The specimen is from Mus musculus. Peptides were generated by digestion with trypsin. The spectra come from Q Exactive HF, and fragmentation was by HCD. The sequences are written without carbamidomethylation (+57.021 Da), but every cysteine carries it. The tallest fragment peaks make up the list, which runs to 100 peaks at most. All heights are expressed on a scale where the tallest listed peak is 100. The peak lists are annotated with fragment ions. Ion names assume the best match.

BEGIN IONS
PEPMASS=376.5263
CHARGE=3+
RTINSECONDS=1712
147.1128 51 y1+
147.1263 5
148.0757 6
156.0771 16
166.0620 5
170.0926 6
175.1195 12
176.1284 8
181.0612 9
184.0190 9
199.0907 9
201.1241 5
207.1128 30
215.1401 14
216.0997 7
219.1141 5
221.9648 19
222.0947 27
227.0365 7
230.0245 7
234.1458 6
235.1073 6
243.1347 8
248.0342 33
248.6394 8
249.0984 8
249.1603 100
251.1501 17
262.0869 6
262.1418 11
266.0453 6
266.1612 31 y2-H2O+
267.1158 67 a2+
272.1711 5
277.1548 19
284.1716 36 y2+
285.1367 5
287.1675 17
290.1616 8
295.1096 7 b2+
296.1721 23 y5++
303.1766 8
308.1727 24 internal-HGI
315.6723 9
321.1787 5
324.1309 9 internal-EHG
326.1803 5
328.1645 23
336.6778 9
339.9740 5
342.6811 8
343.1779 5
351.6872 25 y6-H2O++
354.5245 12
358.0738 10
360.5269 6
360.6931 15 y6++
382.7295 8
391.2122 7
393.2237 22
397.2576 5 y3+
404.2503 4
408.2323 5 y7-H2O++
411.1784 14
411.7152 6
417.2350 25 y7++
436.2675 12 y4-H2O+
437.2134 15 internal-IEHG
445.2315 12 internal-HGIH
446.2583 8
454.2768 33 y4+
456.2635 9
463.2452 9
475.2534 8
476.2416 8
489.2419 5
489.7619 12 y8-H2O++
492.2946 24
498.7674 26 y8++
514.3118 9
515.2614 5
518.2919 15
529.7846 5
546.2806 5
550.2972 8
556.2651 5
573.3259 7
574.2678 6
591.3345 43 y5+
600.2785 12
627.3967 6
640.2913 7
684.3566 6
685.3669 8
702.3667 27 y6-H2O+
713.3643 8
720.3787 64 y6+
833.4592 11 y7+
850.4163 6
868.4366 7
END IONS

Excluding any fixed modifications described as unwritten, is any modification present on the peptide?
Modifications to report: none.

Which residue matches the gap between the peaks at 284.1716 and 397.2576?
For a gap of 113.0860, the match is leucine or isoleucine (L/I), with residue mass 113.0841.

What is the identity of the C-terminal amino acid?
Lysine (K)

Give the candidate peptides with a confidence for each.
MYIEHGIHK
Conf.: 99%

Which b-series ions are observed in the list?
b2.

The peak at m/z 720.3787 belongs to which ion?
m/z 720.3787 = y6+; the last 6 residues (EHGIHK), charge 1+.